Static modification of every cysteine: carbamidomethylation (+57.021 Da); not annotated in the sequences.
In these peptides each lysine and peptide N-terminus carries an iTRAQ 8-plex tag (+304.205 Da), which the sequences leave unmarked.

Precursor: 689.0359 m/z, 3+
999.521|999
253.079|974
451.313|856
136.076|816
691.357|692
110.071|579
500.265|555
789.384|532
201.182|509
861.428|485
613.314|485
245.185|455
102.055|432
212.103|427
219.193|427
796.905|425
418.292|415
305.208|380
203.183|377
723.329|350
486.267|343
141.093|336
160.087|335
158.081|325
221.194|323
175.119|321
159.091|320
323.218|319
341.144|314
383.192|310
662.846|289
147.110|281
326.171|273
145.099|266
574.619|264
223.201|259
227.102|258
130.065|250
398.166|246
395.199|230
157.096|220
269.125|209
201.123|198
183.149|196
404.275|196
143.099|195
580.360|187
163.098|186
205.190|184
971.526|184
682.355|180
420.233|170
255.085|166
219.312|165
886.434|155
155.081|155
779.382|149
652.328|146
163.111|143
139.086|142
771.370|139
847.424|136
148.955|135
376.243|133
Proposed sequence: MESHPIPEVGPNEVLL
Confidence: firm
Modified residues: only the fixed ones; Chemical formula: C85[13C]7H149N22[15N]O28S; Calculated monoisotopic mass: 2064.0868 Da; Precursor error: -0.5 ppm; Intensity explained: 39%; Bond coverage: 10 of 15; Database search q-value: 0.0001; Protein: Sorbitol dehydrogenase (C7M84_011997, A0A3R7SPP5); Protein's organism: Penaeus vannamei; Specificity: one end was not made by the enzyme
Annotated peaks: 102.06: imm(E) | 110.07: imm(H) | 245.19: y2 | 269.13: int GPN | 326.17: int PEV | 341.14: int PNE | 383.19: int PEVG | 395.20: b4^2 | 398.17: int GPNE | 500.27: b6^2 | 613.31: b8^2 | 652.33: b3 | 662.85: b9^2 | 682.36: b10-H2O^2 | 691.36: b10^2 | 771.37: b4-H2O | 789.38: b4 | 796.91: b12^2 | 861.43: b13^2 | 886.43: b5 | 971.53: a6 | 999.52: b6

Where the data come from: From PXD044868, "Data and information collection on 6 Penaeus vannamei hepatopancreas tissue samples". Sample source (organism): Penaeus vannamei. Experimental condition: material: hepatopancreas; treatment: white spot syndrome virus infection; time: 12 h post infection. Digestion: trypsin. The spectra were recorded on Q Exactive HF.